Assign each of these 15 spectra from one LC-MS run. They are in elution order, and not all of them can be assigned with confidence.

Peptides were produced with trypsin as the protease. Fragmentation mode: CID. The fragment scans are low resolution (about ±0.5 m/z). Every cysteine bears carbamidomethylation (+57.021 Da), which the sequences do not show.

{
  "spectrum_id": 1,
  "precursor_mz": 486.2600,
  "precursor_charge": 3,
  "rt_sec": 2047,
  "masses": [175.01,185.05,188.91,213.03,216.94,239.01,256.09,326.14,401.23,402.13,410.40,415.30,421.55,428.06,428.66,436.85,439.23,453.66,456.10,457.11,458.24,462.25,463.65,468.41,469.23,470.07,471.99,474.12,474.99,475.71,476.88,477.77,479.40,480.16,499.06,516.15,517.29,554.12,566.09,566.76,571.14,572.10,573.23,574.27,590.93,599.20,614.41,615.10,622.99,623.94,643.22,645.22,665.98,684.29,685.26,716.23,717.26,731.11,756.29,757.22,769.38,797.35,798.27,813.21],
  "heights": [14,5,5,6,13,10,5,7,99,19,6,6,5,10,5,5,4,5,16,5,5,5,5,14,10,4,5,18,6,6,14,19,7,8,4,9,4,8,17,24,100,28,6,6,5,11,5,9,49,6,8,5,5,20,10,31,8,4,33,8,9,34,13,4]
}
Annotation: y1 (175.01), b3 (326.14), y10++ (566.76), y11++ (615.10), b7 (769.38)
First choice: DLPSKLDPLESSR
Estimated confidence: fairly confident, 90%
Also possible: none
Molecular formula: C62H105N17O23
Mass error: +0.9 ppm
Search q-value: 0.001

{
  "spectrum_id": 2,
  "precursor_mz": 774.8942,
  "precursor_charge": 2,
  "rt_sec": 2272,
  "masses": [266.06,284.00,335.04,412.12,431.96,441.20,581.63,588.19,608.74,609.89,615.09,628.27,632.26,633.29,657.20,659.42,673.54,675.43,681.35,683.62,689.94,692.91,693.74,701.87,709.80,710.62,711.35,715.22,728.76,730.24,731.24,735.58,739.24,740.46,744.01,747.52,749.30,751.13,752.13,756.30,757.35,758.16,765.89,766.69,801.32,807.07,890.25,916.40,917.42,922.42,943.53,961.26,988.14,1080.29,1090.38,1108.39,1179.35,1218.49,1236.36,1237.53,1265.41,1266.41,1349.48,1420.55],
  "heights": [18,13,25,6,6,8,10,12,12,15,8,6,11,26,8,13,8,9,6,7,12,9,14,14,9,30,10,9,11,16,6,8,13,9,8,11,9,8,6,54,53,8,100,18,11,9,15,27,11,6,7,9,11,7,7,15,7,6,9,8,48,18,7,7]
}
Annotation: y2-H2O (266.06), y2 (284.00), b5 (441.20), b6 (588.19), y5-H2O (615.09), y5 or b13++ (633.29), y13++ (675.43), b14++ or y14-H2O++ (701.87), y14++ (710.62), b8 (730.24), precursor-H2O++ (765.89), b9 (801.32), y8 (890.25), b10 (916.40), b10 13C (917.42), y9 (961.26), y10-H2O (1090.38), y10 (1108.39), y11 (1179.35), y12-H2O (1218.49), y12 (1236.36), y12 13C (1237.53), b13 (1265.41), b13 13C (1266.41), y13 (1349.48), y14 (1420.55)
First choice: KAIGAFAAADSFDHK
Estimated confidence: confident, 99%
Also possible: none
Molecular formula: C70H105N19O21
Mass error: +0.4 ppm
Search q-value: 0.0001

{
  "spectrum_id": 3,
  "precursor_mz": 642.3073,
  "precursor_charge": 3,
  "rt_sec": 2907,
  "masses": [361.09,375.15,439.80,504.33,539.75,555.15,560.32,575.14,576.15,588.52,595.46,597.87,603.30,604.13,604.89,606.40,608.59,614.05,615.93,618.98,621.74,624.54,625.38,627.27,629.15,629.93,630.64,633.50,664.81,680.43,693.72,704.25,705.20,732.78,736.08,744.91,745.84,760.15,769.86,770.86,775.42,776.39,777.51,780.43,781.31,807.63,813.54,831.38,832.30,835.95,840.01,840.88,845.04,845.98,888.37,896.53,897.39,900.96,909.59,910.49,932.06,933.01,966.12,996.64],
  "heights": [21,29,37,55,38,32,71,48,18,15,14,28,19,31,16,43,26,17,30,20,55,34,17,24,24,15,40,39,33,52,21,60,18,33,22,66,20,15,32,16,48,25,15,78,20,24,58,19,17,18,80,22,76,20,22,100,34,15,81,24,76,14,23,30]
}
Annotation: b4 (375.15), y6 (560.32), y8 (704.25), y8 13C (705.20), b17++ or y17++ (732.78), y9 (775.42), y9 13C (776.39)
First choice: EGTSSAGSLDSSAAGSVAVGSK
Estimated confidence: fairly confident, 90%
Also possible: none
Molecular formula: C76H129N23O35
Mass error: -1.1 ppm
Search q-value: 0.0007

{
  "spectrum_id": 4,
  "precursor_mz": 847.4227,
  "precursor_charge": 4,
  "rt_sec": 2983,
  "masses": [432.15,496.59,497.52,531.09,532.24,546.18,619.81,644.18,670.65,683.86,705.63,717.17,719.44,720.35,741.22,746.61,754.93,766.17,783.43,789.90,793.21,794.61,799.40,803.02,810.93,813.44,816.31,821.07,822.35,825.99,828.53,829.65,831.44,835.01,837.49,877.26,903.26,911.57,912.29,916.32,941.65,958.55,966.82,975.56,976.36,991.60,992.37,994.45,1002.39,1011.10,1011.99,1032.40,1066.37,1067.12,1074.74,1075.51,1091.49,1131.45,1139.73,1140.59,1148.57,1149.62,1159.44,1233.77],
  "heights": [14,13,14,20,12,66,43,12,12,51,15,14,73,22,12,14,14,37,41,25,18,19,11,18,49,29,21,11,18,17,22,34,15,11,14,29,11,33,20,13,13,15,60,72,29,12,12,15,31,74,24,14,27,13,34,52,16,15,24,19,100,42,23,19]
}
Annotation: b11++ (546.18), b12++ (619.81), b13++ (683.86), y19+++ (717.17), b14++ (719.44), y20+++ (766.17), b15++ (783.43), y14++ (810.93), y16++ (911.57), b18++ (941.65), y17++ (975.56), b10 (992.37), y28+++ (1002.39), y18++ (1011.10), y19++ or b11-NH3 (1074.74), b11 (1091.49), y20++ (1148.57), y22++ (1233.77)
First choice: RLLGPQNAAAVFQAQNSDVQDSPQHNPEQAR
Estimated confidence: fairly confident, 90%
Also possible: none
Molecular formula: C142H224N48O49
Mass error: +3.1 ppm
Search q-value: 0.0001

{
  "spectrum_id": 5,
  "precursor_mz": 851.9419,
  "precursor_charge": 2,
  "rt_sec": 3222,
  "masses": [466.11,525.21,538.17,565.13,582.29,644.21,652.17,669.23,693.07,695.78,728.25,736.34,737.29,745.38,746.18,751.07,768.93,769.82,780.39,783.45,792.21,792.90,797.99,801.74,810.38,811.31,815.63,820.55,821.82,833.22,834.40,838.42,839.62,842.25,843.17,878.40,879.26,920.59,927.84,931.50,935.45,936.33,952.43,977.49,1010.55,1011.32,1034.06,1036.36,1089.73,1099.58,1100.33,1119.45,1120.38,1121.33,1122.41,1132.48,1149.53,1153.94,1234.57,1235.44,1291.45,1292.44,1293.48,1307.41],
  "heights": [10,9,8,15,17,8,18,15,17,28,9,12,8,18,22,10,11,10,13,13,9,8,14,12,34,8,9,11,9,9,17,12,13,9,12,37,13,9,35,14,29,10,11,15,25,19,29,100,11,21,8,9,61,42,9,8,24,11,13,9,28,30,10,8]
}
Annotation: b7-H2O or y6-NH3 (565.13), y6 (582.29), a8 or y7-NH3 (652.17), y7 (669.23), b9 (751.07), y10 (952.43), y12 (1120.38), b14 (1234.57), b14 13C (1235.44)
First choice: GQGPDGAPASVPSLPPGAK
Estimated confidence: fairly confident, 90%
Also possible: none
Molecular formula: C74H119N21O25
Mass error: +0.4 ppm
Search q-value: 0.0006

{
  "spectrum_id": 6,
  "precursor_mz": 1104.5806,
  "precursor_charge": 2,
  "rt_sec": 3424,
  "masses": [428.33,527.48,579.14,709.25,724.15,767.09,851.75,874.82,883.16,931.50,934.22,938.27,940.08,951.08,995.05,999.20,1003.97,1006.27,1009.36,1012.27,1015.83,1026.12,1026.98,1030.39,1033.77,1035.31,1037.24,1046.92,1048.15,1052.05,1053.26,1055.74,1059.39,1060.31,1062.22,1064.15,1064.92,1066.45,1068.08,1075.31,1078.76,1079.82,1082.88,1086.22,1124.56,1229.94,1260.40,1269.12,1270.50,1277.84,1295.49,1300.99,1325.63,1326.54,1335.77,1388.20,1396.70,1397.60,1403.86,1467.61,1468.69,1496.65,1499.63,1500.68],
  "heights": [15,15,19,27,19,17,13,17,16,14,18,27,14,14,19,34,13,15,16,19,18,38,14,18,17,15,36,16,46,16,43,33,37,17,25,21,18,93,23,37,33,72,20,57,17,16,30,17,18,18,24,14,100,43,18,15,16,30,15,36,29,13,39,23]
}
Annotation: y4 (428.33), y7 (709.25), b10 (883.16), y21++ (1046.92), y12 (1325.63), y12 13C (1326.54), y13 (1396.70), y14 (1467.61), y14 13C (1468.69), b15 (1499.63), b15 13C (1500.68)
First choice: DAVAGEVVAAPHPWVPPSSPPK
Estimated confidence: fairly confident, 90%
Also possible: none
Molecular formula: C102H154N26O29
Mass error: +4.1 ppm
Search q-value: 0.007

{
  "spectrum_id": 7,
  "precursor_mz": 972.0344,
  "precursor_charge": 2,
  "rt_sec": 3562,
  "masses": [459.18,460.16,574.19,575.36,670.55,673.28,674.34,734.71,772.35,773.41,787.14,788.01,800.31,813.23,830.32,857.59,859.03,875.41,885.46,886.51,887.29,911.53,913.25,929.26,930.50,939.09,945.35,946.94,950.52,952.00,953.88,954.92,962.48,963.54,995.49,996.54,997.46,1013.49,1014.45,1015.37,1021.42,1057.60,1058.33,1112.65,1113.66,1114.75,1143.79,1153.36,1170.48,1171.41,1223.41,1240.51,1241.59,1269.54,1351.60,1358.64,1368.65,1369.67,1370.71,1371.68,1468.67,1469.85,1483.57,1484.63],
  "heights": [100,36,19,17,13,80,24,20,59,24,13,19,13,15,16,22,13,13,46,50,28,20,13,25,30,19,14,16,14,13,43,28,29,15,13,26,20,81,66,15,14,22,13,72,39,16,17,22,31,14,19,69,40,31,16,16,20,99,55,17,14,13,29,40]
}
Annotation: y5 or b5 (575.36), b8-NH3 (857.59), y8 (885.46), y12 (1269.54), b13 or y13 (1368.65)
First choice: QHAHTVLSSPPRGTVSLR
Estimated confidence: fairly confident, 90%
Also possible: none
Molecular formula: C83H139N29O25
Mass error: +2.3 ppm
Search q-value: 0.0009

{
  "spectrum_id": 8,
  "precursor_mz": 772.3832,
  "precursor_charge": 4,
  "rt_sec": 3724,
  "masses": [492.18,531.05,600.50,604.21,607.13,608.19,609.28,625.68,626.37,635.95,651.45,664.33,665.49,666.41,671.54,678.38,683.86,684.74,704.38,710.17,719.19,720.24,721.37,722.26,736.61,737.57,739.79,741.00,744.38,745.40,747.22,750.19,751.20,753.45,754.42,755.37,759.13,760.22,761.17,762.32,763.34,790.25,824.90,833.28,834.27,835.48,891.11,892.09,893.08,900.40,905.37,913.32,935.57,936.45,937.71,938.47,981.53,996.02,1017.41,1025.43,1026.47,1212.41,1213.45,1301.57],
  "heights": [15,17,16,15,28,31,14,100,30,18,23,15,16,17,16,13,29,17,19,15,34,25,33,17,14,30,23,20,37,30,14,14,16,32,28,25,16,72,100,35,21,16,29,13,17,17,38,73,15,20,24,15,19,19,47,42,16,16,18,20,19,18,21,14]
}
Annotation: y16+++ (625.68), b6 (744.38), y14++ or y21+++ (824.90), b14++ (833.28), y23+++ (900.40), y16++ (937.71), b10 (1212.41)
First choice: FIQPEEPELEPEPEEIPVQEPEPEKK
Estimated confidence: tentative, 60%
Also possible: none

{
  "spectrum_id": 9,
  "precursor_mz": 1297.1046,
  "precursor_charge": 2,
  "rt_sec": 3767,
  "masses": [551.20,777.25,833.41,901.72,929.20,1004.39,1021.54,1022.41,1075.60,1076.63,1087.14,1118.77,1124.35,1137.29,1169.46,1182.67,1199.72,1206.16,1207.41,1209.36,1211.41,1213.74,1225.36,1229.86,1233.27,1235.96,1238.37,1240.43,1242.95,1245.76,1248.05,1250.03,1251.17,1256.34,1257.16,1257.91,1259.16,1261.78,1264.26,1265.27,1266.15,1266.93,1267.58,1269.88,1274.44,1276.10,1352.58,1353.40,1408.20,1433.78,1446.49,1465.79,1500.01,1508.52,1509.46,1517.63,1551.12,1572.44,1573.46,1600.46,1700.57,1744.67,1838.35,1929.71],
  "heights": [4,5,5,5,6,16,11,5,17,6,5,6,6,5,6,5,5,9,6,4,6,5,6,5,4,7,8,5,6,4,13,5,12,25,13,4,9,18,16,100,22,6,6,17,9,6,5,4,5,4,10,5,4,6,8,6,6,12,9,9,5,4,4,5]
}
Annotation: y4 (551.20), b10 (929.20), y8-NH3 (1004.39), y8 (1021.54), y8 13C (1022.41), y12 (1517.63), b15 (1572.44), b15 13C (1573.46), b16 (1700.57), b18 (1929.71)
First choice: RAGAEGSSNVFSM(ox)FDQTQIQEFK
Estimated confidence: fairly confident, 90%
Also possible: none
Molecular formula: C111H169N31O39S
Mass error: +1.2 ppm
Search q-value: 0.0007

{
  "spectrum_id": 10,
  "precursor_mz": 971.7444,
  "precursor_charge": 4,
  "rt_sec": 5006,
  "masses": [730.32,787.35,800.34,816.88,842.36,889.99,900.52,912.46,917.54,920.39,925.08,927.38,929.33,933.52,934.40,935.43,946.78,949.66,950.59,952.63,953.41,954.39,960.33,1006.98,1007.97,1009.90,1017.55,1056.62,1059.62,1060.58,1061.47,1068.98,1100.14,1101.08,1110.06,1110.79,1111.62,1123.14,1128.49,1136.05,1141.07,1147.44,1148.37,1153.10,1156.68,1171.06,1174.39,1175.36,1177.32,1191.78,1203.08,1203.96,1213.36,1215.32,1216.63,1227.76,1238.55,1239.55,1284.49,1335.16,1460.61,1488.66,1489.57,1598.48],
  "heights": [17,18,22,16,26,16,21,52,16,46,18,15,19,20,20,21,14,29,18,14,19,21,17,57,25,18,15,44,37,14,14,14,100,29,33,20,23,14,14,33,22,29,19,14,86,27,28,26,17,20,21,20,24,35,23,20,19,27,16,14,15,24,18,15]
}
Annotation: b10-NH3 (953.41), y19++ (1006.98), y20++ (1056.62), y21++ (1100.14), y22++ (1156.68), y23++ (1213.36), y35+++ (1215.32), b12 (1216.63), y11 (1239.55), y26++ (1335.16)
First choice: GLAADQTEALFVGDAILSVNGEDLSSATHDEAVQALKK
Estimated confidence: fairly confident, 90%
Also possible: none
Molecular formula: C167H271N45O61
Mass error: -0.1 ppm
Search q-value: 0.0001

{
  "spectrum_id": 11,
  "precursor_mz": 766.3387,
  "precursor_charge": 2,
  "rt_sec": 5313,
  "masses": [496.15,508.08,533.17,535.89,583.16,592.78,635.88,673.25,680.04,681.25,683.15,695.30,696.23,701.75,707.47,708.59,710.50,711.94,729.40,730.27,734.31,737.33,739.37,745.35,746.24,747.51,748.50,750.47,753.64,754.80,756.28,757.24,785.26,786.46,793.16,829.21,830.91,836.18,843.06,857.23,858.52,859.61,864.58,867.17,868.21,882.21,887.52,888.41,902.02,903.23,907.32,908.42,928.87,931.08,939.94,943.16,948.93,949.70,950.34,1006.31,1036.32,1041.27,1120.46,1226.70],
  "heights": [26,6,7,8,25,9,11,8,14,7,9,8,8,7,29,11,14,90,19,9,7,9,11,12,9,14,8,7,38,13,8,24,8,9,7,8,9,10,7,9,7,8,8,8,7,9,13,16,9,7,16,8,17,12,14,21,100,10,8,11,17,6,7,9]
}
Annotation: y4 (496.15), y5 (583.16), y6 (696.23), y11++ (701.75), precursor-H2O++ (757.24), b6 (836.18), y7 (882.21), b8 (1036.32)
First choice: (ac)-SDFEEWISGTYR
Estimated confidence: fairly confident, 90%
Also possible: none
Molecular formula: C69H94N16O24
Mass error: +0.1 ppm
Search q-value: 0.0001

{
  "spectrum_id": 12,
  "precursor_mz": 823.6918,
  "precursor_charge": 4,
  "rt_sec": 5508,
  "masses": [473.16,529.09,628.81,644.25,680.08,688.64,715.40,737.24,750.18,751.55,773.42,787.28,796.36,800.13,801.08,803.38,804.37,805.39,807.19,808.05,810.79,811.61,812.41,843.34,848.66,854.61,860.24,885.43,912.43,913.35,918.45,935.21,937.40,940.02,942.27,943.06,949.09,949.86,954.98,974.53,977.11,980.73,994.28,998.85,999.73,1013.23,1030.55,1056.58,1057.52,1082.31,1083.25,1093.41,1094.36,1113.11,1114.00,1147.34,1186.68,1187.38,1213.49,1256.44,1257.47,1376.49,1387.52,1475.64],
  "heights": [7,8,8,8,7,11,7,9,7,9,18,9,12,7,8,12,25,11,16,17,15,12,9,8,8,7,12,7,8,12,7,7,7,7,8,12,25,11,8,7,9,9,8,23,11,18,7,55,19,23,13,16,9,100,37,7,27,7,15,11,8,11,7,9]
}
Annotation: y4 (473.16), y7 or b17++ (803.38), b18++ (860.24), y18-H2O++ (940.02), y18++ (949.09), y19++ (1013.23)
First choice: VAEEVADGGVGGILQPLIPLESGSSLTQTLNAR
Estimated confidence: tentative, 60%
Also possible: none

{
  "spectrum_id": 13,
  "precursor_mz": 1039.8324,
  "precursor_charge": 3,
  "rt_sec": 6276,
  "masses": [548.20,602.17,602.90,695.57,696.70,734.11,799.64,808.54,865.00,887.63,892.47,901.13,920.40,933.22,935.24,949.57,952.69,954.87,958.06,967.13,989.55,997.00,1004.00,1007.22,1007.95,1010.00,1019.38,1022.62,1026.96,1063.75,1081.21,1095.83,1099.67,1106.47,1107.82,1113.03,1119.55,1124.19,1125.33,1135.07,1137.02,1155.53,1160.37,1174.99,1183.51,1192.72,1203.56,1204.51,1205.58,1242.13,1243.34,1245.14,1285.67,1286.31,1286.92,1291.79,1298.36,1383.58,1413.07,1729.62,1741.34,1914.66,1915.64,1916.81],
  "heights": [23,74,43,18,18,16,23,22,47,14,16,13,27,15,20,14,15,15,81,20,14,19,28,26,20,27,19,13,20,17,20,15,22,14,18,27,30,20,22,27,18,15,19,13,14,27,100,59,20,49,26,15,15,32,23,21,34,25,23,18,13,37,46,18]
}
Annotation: y4 (548.20), y9++ (602.17), y6 or y17+++ (734.11), b14++ (808.54), b15++ (865.00), y7 (920.40), b16++ (958.06), y16-H2O++ (1022.62), b18++ (1099.67), y8 (1106.47), b19-H2O++ (1183.51), b19++ (1192.72), y9 (1203.56), y9 13C (1204.51), b21++ (1285.67), b16 (1914.66), b16 13C (1915.64)
First choice: LAMFILDDHDTDLDLWPWWGEPIYR
Estimated confidence: fairly confident, 90%
Also possible: none
Molecular formula: C148H205N33O40S
Mass error: +0.4 ppm
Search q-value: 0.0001

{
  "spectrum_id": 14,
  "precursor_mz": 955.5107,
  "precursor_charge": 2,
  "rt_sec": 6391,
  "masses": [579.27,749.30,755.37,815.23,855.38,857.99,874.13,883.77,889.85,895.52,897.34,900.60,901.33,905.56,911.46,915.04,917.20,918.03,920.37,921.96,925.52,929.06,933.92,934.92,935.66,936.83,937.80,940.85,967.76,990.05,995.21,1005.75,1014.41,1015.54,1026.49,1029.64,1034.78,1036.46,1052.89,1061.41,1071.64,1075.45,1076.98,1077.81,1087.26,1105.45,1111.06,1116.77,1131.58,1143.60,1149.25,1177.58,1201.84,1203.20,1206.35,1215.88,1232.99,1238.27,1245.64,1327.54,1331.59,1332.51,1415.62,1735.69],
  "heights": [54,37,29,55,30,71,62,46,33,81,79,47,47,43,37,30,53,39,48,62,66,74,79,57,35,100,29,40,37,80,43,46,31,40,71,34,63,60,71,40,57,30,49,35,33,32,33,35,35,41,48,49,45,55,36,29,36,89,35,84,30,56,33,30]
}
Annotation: b5 or y5 (579.27), y7 (749.30), y8 (935.66), y9 (1034.78), y10 (1105.45), b12 or y12 (1331.59), b16 (1735.69)
First choice: DNVYSILAVWGLGLAYR
Estimated confidence: fairly confident, 90%
Also possible: none
Molecular formula: C90H136N22O24
Mass error: -1.5 ppm
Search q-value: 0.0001

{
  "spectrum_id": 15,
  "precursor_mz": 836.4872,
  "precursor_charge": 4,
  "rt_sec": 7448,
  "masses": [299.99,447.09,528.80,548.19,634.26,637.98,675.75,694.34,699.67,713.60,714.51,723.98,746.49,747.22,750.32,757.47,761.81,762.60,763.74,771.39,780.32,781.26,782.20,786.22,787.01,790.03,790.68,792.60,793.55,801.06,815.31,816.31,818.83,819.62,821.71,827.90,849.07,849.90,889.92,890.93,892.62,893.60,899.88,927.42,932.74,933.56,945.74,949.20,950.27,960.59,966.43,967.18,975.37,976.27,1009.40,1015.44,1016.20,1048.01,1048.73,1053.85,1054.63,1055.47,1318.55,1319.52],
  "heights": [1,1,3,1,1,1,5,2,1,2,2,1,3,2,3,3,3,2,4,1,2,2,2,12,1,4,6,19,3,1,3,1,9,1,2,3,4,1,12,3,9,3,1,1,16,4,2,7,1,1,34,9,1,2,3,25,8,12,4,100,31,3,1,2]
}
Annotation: y14+++ (528.80), y19+++ (713.60), y14++ (792.60), y22+++ (827.90), y15++ (849.07), y23+++ (889.92), y16++ (892.62), y24+++ (932.74), y17++ (949.20), y25+++ (966.43), y26+++ (1015.44), y27-H2O+++ or y27-NH3+++ (1048.01), y27+++ (1053.85)
First choice: ALDFTQWLMVLKISLPVIGLDELLKFIAR
Estimated confidence: confident, 99%
Also possible: none
Molecular formula: C160H260N36O39S
Mass error: +0.2 ppm
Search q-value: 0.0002